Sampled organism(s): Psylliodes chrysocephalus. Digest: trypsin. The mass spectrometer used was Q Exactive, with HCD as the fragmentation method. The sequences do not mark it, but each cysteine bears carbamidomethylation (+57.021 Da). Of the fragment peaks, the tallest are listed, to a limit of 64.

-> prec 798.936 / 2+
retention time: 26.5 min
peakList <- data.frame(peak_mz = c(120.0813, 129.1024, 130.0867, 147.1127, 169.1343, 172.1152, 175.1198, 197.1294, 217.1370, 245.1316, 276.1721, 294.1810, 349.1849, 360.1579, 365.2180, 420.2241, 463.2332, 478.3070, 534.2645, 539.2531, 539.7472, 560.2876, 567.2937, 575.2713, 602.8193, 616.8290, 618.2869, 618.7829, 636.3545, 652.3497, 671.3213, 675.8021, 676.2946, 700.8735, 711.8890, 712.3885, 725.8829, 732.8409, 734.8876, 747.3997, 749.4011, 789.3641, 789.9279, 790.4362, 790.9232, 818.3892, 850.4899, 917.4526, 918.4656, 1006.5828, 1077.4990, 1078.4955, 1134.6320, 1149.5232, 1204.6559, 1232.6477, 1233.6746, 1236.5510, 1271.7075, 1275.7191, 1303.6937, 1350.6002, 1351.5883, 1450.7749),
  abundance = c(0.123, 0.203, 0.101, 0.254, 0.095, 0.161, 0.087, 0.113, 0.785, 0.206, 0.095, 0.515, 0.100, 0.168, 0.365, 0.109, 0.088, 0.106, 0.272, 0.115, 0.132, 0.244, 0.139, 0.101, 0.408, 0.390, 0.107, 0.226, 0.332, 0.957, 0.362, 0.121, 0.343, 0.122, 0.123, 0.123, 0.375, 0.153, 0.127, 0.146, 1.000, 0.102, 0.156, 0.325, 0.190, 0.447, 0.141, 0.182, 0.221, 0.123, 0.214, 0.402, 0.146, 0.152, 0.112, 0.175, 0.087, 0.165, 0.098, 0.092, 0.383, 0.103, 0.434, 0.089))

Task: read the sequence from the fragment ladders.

The neutral mass of the precursor (m/z 798.936, 2+) is 1595.857 Da.

For the y series, read from the C-terminus and start from water plus a proton (19.018):
y1 147.1127: +128.0949 = K
y2 294.1810: +147.0683 = F
y3 365.2180: +71.0370 = A
y4 478.3070: +113.0890 = L/I
y(n) 850.4899: +372.1829 = unidentified residues
y(n) 1006.5828: +156.0929 = R
y(n) 1134.6320: +128.0492 = Q
y(n) 1271.7075: +137.0755 = H
From: last y ion; to: whole peptide (MH+); difference: 325.16 = unidentified residues

With a proton (1.007) as the starting point, the b ladder from the N-terminus reads:
b2 197.1294: +196.1221 = possibly P + V
b4 463.2332: +266.1038 = possibly E + H
b6 747.3997: +284.1665 = possibly Q + R
b(n) 1232.6477: +485.2480 = unidentified residues
b(n) 1303.6937: +71.0460 = A
b(n) 1450.7749: +147.0812 = F
Taking water and the last b ion from MH+ leaves 128.08 = K

Between the cleavages of b 197.1294 and y 1271.7075, by the precursor mass: 129.04 = E

So far the sequence reads <196.1221>EHQR<372.1829>LAFK, with masses in place of the unread parts. L is written for L/I.

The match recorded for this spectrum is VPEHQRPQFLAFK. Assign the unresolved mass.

- VP: calculated 196.121, observed 196.1221
- PQF: calculated 372.180, observed 372.1829
Peptide mass: 1595.857 Da (calculated).

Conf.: 99%
Peak identities:
m/z 120.0813: F immonium
m/z 129.1024: y1-H2O
m/z 130.0867: y1-NH3
m/z 147.1127: y1
m/z 169.1343: a2
m/z 197.1294: b2
m/z 276.1721: y2-H2O
m/z 294.1810: y2
m/z 365.2180: y3
m/z 463.2332: b4
m/z 478.3070: y4
m/z 560.2876: b9 2+
m/z 616.8290: b10 2+
m/z 636.3545: y10 2+
m/z 652.3497: b11 2+
m/z 700.8735: y11 2+
m/z 725.8829: b12 2+
m/z 747.3997: b6
m/z 749.4011: y12 2+
m/z 789.9279: p-H2O 2+
m/z 850.4899: y7
m/z 1006.5828: y8
m/z 1134.6320: y9
m/z 1204.6559: a10
m/z 1232.6477: b10
m/z 1271.7075: y10
m/z 1303.6937: b11
m/z 1450.7749: b12
Probable second peptide in the scan: MIDSACVFHNASSR/2 at m/z 797.86, with y1 175.1198, b2 245.1316, y3 349.1849, b3 360.1579, y5 534.2645, y6 671.3213, y7 818.3892, y8 917.4526